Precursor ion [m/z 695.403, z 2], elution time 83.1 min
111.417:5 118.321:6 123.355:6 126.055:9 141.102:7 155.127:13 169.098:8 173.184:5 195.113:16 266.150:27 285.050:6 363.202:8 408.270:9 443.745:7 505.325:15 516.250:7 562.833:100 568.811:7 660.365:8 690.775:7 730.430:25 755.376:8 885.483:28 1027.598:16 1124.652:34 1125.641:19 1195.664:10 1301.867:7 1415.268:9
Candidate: unassigned
Observed mass: 1388.791 Da

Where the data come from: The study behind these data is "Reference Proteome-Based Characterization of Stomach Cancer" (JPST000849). Species: Homo sapiens. Digested with trypsin. How were the spectra acquired? On Q Exactive, using HCD.